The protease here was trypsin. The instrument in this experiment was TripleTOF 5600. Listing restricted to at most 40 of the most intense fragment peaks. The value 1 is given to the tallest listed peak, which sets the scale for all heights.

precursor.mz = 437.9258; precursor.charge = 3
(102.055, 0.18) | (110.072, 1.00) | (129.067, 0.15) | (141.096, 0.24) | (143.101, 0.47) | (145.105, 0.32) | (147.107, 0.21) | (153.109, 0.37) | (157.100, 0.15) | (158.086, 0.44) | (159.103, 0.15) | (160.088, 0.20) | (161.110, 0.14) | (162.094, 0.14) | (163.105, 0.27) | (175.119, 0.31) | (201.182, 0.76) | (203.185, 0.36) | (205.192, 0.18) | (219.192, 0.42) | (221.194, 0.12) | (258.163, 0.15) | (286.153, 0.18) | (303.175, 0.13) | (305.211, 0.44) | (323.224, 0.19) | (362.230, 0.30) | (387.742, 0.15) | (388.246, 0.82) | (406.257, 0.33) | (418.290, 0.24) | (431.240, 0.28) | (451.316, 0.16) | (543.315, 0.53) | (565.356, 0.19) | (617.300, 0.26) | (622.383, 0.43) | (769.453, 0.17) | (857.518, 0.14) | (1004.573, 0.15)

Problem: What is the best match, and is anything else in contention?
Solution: (itraq8)-THFGGGK(itraq8), near certain, 98%

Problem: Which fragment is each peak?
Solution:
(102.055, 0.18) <?> | (110.072, 1.00) <Imm-H> | (129.067, 0.15) <?> | (141.096, 0.24) <?> | (143.101, 0.47) <?> | (145.105, 0.32) <?> | (147.107, 0.21) <?> | (153.109, 0.37) <?> | (157.100, 0.15) <?> | (158.086, 0.44) <?> | (159.103, 0.15) <?> | (160.088, 0.20) <?> | (161.110, 0.14) <?> | (162.094, 0.14) <?> | (163.105, 0.27) <?> | (175.119, 0.31) <?> | (201.182, 0.76) <?> | (203.185, 0.36) <?> | (205.192, 0.18) <?> | (219.192, 0.42) <?> | (221.194, 0.12) <?> | (258.163, 0.15) <?> | (286.153, 0.18) <?> | (303.175, 0.13) <y4-NH3++> | (305.211, 0.44) <cleaved tag> | (323.224, 0.19) <?> | (362.230, 0.30) <?> | (387.742, 0.15) <?> | (388.246, 0.82) <?> | (406.257, 0.33) <b1> | (418.290, 0.24) <?> | (431.240, 0.28) <?> | (451.316, 0.16) <y1> | (543.315, 0.53) <b2> | (565.356, 0.19) <y3> | (617.300, 0.26) <?> | (622.383, 0.43) <y4> | (769.453, 0.17) <y5> | (857.518, 0.14) <?> | (1004.573, 0.15) <?>

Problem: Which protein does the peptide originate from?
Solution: Small ribosomal subunit protein eS24 (RPS24, P62847), residues 62 to 68.

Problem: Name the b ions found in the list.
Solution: b1 and b2.

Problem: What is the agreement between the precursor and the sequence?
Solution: Error -0.1 ppm vs. calculated m/z 437.9258.

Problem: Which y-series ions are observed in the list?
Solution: y1, y3, y4 and y5.